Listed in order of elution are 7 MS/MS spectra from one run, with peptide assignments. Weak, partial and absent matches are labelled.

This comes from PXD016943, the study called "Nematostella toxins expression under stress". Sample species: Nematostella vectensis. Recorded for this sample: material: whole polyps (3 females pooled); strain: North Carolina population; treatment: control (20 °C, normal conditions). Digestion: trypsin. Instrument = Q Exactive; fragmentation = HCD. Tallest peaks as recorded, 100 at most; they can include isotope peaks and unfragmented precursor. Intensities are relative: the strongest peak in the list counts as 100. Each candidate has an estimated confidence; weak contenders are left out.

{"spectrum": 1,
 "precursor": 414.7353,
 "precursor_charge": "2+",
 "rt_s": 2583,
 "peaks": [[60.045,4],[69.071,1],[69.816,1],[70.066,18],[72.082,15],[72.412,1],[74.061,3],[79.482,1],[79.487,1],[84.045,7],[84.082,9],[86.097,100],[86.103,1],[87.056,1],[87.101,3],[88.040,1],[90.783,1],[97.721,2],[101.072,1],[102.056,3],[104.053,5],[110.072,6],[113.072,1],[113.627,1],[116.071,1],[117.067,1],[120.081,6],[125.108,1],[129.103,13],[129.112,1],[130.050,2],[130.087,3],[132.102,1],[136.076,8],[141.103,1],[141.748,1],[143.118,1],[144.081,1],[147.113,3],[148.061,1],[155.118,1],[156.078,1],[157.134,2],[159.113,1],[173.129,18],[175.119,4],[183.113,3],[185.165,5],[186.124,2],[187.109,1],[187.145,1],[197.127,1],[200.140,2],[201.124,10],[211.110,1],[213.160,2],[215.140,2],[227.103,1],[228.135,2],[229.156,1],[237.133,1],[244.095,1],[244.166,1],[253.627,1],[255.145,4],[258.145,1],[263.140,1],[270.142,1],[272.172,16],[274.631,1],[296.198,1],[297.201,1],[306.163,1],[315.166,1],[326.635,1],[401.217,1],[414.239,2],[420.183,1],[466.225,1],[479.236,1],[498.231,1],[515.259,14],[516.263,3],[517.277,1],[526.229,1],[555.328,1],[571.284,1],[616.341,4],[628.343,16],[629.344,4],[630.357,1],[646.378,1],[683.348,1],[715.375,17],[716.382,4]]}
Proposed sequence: LSINEPR
Assignment confidence: firm, 98%
Fragment matches: 60.045 = imm S, 70.066 = imm P, 84.045 = imm E-18, 86.097 = imm L/I, 87.056 = imm N, 87.101 = imm L/I iso1, 102.056 = imm E, 129.112 = imm R, 173.129 = a2, 175.119 = y1, 183.113 = b2-18, 200.140 = internal IN-28, 201.124 = b2, 227.103 = internal EP, 228.135 = internal IN, 244.095 = internal NE, 255.145 = y2-17, 272.172 = y2, 296.198 = b3-18, 306.163 = y5-17^2+, 315.166 = internal SIN, 401.217 = y3, 498.231 = y4-17, 515.259 = y4, 516.263 = y4 iso1, 628.343 = y5, 629.344 = y5 iso1, 715.375 = y6, 716.382 = y6 iso1

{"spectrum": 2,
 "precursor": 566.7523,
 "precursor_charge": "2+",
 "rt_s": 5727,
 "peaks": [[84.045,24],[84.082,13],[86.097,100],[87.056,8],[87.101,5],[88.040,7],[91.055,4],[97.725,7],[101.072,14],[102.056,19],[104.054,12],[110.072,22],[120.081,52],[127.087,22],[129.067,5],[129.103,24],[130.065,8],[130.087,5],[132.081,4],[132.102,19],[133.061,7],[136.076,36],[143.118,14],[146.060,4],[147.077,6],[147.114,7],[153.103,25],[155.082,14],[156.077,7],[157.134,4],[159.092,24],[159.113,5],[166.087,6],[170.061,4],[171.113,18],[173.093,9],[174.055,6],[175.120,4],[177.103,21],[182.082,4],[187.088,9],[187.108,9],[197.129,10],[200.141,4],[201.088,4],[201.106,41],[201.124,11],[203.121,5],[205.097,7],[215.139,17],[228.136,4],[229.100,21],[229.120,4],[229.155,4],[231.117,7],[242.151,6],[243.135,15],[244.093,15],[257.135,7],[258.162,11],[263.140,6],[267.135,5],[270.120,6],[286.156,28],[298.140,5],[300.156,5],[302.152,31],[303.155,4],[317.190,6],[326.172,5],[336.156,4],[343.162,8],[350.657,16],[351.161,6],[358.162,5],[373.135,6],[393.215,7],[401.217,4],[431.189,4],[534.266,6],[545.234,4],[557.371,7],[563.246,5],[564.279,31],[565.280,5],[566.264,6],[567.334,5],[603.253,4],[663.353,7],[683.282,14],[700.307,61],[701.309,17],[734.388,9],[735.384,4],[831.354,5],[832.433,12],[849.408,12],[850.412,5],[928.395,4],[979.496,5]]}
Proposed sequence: unknown

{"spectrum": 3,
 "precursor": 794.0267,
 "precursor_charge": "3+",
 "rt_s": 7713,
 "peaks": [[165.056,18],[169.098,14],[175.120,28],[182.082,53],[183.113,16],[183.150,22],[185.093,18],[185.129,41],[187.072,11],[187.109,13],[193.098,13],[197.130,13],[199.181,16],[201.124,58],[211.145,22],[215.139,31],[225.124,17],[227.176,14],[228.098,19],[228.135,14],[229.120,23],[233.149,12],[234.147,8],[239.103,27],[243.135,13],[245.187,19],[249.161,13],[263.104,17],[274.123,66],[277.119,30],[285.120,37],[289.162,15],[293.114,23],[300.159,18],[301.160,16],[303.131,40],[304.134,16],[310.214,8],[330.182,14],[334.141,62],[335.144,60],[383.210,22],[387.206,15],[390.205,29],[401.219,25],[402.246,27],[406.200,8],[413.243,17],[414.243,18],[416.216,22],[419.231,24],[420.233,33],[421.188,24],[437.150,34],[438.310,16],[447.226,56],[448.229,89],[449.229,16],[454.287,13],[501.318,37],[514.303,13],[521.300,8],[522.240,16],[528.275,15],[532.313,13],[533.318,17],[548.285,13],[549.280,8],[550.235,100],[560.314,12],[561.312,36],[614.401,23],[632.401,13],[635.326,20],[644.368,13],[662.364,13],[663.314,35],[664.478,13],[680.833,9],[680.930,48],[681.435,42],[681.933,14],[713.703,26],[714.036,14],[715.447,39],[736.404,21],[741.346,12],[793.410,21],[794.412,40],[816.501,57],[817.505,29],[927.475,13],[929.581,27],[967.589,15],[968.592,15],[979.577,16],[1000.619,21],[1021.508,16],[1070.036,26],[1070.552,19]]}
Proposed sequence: no confident match

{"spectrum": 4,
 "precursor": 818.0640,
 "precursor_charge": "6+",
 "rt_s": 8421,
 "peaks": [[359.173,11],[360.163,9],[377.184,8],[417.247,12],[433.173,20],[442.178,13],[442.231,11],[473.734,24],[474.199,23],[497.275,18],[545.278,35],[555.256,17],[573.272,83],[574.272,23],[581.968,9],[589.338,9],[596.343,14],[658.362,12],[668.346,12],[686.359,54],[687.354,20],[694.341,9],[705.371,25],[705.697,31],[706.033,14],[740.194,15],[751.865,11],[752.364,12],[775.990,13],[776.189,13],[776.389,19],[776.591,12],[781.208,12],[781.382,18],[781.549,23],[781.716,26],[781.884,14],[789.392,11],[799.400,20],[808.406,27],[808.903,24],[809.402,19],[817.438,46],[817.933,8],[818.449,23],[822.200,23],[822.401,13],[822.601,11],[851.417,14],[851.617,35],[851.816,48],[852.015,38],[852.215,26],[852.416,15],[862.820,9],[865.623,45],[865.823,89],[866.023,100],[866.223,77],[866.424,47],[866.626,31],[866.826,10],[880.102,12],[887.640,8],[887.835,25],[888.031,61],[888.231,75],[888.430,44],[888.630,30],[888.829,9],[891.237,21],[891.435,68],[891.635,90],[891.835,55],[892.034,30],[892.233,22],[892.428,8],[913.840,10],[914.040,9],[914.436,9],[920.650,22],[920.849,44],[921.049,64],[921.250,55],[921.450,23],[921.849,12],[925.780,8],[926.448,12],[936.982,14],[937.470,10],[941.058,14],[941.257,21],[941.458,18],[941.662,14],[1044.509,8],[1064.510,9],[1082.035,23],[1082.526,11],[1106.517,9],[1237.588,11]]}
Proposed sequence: no reliable match

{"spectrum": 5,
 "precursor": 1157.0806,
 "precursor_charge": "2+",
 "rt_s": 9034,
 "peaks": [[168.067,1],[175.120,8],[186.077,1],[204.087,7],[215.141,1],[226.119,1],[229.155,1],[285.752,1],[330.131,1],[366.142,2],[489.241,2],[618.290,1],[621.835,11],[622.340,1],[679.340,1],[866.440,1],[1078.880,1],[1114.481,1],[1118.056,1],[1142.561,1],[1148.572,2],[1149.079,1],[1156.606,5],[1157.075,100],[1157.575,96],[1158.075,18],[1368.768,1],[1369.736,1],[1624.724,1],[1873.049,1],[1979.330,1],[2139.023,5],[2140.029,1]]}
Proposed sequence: no confident match

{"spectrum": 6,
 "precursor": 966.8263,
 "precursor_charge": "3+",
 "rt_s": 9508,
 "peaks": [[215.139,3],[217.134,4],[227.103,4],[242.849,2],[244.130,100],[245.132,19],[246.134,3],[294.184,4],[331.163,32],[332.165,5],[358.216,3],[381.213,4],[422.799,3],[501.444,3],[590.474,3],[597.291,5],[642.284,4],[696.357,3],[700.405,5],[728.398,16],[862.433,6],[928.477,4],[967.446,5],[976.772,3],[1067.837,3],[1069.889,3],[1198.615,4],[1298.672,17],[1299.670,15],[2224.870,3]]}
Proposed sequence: not identified

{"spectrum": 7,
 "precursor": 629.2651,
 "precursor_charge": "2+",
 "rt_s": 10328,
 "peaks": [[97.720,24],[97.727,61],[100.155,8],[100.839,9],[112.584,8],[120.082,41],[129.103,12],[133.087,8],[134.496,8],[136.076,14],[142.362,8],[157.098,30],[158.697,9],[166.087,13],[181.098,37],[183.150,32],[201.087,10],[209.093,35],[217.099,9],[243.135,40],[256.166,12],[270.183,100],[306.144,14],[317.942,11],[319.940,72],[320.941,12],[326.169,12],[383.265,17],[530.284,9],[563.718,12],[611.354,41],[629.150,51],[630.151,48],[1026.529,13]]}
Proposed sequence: no confident match